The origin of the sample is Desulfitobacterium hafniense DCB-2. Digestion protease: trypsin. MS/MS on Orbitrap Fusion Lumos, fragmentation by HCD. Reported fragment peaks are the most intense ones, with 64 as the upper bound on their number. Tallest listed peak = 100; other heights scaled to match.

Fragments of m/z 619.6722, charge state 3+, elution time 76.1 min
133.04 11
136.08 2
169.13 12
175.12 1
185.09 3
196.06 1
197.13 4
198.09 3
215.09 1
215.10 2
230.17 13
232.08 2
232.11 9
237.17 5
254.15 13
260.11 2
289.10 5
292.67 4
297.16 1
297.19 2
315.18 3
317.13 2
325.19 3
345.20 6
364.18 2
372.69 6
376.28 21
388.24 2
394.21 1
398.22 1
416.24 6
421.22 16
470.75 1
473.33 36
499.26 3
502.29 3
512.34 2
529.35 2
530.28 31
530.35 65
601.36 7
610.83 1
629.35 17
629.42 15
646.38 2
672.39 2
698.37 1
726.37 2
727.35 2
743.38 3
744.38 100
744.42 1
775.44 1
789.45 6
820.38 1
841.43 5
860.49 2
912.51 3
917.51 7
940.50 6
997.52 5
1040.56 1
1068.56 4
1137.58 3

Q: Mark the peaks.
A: y1 (376.28), y2 (473.33), y2²⁺ (237.17), y3 (530.35), y4 (629.42), y5 (789.45), y6 (860.49), y7 (917.51), b1 (345.20), b2 (416.24), b3 (530.28), b4 (629.35), b5 (744.38), b6 (841.43), b7 (940.50), b8 (997.52), b9 (1068.56), y3-H2O (512.34), b5-H2O (726.37), b5-NH3 (727.35), a2 (388.24), a3 (502.29), a4 (601.36), a7 (912.51), a9 (1040.56), int(PV-CO) (169.13), int(PV) (197.13), int(VD) (215.10), int(AC(+57.02)) (232.08), int(C(+57.02)V-CO) (232.11), int(PVG) (254.15), int(C(+57.02)V) (260.11), int(GAC(+57.02)) (289.10), int(C(+57.02)VG) (317.13), int(PVGA) (325.19), immonium C(cam) (133.04), whole tag (230.17)

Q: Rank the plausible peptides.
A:
1. (+229.16)-DANVDPVGAC(+57.02)VGPK(+229.16) (0.99)

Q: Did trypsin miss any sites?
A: Missed sites: 0.

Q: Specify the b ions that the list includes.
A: b1, b2, b3, b4, b5, b6, b7, b8 and b9.

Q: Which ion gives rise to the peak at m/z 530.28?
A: Ion b3 is the peak at m/z 530.28: the first 3 residues (DAN), charge 1+.

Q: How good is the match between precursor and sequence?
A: Computed m/z 619.6695, giving +4.3 ppm error.